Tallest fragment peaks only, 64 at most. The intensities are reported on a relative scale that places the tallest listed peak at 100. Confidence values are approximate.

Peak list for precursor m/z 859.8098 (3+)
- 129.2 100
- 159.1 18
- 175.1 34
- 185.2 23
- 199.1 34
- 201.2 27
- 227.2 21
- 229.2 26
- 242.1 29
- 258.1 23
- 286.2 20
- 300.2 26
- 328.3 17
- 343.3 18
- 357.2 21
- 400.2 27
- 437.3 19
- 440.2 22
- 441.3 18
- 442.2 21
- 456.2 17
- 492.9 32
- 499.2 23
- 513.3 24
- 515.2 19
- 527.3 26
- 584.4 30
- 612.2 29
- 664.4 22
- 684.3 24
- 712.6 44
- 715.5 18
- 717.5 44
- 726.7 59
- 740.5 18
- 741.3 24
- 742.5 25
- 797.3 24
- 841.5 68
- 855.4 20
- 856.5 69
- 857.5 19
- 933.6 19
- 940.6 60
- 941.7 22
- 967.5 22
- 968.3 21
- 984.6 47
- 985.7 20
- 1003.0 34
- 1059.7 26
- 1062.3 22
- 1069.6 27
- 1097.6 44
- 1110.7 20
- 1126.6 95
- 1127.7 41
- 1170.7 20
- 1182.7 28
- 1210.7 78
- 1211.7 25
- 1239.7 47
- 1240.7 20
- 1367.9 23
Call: GADRDLLDQLLKLWVEQGALPAR
Reliability: 99%
Other contenders: none
Modifications: none; Elemental formula: C115H189N33O34; Theoretical neutral mass: 2576.4075 Da; Mass error: +0.0 ppm; Intensity explained: 64%; Residues the ladder does not order: G1-A2, D3-R4, L6-D8, P21-A22
Interpreted peaks:
- 129.2 100 = b2
- 159.1 18 = immonium W
- 175.1 34 = y1
- 185.2 23 = none
- 199.1 34 = none
- 201.2 27 = none
- 227.2 21 = none
- 229.2 26 = none
- 242.1 29 = none
- 258.1 23 = b5++
- 286.2 20 = none
- 300.2 26 = none
- 328.3 17 = none
- 343.3 18 = y3
- 357.2 21 = none
- 400.2 27 = b4
- 437.3 19 = none
- 440.2 22 = none
- 441.3 18 = none
- 442.2 21 = none
- 456.2 17 = y4
- 492.9 32 = b9++
- 499.2 23 = none
- 513.3 24 = none
- 515.2 19 = b5
- 527.3 26 = y5
- 584.4 30 = y6
- 612.2 29 = none
- 664.4 22 = none
- 684.3 24 = y12++ or b18+++
- 712.6 44 = y7
- 715.5 18 = none
- 717.5 44 = b13-H2O++
- 726.7 59 = b13++
- 740.5 18 = none
- 741.3 24 = y13++ or b7
- 742.5 25 = none
- 797.3 24 = none
- 841.5 68 = y8
- 855.4 20 = none
- 856.5 69 = b8
- 857.5 19 = b8 iso1
- 933.6 19 = b16++
- 940.6 60 = y9
- 941.7 22 = y9 iso1
- 967.5 22 = b9-NH3
- 968.3 21 = none
- 984.6 47 = b9
- 985.7 20 = b9 iso1
- 1003.0 34 = none
- 1059.7 26 = none
- 1062.3 22 = none
- 1069.6 27 = none
- 1097.6 44 = b10
- 1110.7 20 = none
- 1126.6 95 = y10
- 1127.7 41 = y10 iso1
- 1170.7 20 = none
- 1182.7 28 = none
- 1210.7 78 = b11
- 1211.7 25 = b11 iso1
- 1239.7 47 = y11
- 1240.7 20 = y11 iso1
- 1367.9 23 = y12

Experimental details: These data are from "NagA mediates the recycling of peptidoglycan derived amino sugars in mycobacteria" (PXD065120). The sample originates from Mycolicibacterium smegmatis. Recorded for this sample: material: whole cells; medium: Middlebrook 7H9; time: mid-exponential phase (OD600 0.8); genotype: wild type. Proteolysis: trypsin. The instrument in this experiment was Orbitrap Fusion. MS2 resolution: low (0.5 m/z tolerance).